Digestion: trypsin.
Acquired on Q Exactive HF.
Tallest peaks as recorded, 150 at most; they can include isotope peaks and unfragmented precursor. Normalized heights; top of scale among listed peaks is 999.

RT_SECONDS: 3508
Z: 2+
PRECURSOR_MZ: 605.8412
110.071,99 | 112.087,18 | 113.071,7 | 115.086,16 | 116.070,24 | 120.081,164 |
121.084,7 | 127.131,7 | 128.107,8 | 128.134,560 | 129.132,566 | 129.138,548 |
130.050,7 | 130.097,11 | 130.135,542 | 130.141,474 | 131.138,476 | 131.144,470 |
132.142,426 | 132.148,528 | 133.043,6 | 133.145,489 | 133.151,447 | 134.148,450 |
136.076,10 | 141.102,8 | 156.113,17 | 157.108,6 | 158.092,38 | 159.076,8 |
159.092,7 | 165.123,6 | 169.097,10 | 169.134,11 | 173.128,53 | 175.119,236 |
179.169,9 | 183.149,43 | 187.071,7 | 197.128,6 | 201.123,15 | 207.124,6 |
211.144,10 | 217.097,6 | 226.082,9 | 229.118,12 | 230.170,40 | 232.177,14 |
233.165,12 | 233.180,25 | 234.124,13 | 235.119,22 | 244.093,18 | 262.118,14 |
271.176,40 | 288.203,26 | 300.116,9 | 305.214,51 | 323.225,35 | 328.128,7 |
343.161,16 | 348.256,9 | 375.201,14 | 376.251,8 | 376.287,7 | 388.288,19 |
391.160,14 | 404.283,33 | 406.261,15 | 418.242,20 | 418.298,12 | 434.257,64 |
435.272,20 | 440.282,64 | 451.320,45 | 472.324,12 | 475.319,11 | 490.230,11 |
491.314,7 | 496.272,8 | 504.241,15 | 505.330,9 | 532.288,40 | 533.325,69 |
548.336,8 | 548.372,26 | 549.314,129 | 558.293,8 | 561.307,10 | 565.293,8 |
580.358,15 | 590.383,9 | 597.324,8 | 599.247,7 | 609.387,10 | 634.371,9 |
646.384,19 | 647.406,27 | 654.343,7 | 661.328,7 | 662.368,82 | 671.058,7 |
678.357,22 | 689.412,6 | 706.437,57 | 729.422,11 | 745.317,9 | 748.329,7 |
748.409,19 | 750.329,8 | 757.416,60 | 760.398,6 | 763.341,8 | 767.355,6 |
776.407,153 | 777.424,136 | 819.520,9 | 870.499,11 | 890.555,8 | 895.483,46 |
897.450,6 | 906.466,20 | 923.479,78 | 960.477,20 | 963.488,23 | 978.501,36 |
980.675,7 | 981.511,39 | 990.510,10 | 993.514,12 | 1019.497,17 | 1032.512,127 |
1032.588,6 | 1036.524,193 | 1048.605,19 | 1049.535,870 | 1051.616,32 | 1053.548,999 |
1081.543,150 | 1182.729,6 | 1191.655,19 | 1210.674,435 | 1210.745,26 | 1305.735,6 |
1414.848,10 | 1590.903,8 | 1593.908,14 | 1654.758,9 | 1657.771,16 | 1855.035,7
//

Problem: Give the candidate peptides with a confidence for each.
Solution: [+304.2071]-EVENFLR
ID confidence: very strong, 99%

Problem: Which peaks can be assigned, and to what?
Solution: 112.087 = Imm-R-NH3, 120.081 = Imm-F, 121.084 = Imm-F iso1, 127.131 = reporter ion, 128.134 = reporter ion, 129.132 = reporter ion, 129.138 = reporter ion, 130.135 = reporter ion, 130.141 = reporter ion, 131.138 = reporter ion, 131.144 = reporter ion, 132.142 = reporter ion, 132.148 = reporter ion, 133.145 = reporter ion, 133.151 = reporter ion, 134.148 = reporter ion, 157.108 = y1-H2O, 158.092 = y1-NH3, 175.119 = y1, 271.176 = y2-NH3, 288.203 = y2, 305.214 = cleaved tag, 343.161 = int. VEN, 375.201 = int. NFL, 391.160 = int. ENF, 406.261 = a1, 418.242 = y3-NH3, 434.257 = b1, 435.272 = y3, 490.230 = int. VENF, 504.241 = int. ENFL, 505.330 = a2, 532.288 = y4-NH3, 533.325 = b2, 549.314 = y4, 597.324 = prec-NH3++, 634.371 = a3, 661.328 = y5-NH3, 662.368 = b3, 678.357 = y5, 760.398 = y6-NH3, 776.407 = b4, 777.424 = y6, 895.483 = a5, 923.479 = b5, 1210.674 = prec

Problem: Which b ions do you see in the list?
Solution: b1, b2, b3, b4 and b5.

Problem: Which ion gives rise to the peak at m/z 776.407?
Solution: The annotation at m/z 776.407 is b4, which stands for the first 4 residues (EVEN), charge 1+.